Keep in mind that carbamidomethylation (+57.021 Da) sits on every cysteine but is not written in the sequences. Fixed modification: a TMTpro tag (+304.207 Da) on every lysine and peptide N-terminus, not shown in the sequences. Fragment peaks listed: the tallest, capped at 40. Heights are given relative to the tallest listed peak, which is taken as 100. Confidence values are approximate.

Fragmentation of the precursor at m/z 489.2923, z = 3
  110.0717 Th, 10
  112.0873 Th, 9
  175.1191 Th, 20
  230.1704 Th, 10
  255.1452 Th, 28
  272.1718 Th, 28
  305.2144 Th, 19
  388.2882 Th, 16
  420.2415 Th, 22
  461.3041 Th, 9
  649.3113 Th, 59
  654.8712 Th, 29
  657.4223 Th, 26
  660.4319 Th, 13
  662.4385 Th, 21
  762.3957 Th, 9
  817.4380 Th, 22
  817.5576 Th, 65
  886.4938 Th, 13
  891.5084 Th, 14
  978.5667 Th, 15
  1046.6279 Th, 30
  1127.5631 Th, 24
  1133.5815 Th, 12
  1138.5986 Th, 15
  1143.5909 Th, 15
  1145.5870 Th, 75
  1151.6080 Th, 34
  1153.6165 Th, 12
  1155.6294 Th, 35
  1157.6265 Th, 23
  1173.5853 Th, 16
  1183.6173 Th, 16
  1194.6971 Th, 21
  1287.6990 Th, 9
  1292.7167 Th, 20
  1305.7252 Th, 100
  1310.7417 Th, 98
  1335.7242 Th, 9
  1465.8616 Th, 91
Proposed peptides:
- DNDIKPR - 99%
Modified residues: only the fixed ones
Monoisotopic mass: 1464.8546 Da
Precursor error: +0.3 ppm
Matched intensity: 36%
Bond coverage: 5 of 6
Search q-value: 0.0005
Source protein: Ubiquitin carboxyl-terminal hydrolase (USP13, A0A9F2KVL4)
Position in protein: 242-248
Residues whose order the peaks leave open: N2-D3
Fragment annotation:
- immonium R-NH3, 112.0873
- y1+, 175.1191
- y2-NH3+, 255.1452
- y2+, 272.1718
- whole tag, 305.2144
- b1+, 420.2415
- b3+, 649.3113
- b4+, 762.3957
- y4+, 817.5576
- y6+, 1046.6279
- b5+, 1194.6971
- p+, 1465.8616

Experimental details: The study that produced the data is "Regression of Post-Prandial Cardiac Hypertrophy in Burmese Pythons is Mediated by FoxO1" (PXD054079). Species sampled: Python bivittatus. The sample: material: heart ventricle tissue; mixed: pooled feeding timepoints (TMT multiplex). The peptides result from digestion with trypsin. Spectra were acquired on Q Exactive HF-X. Peaks come from MaxQuant's processed lists, in which most multiply charged fragments are given as 1+.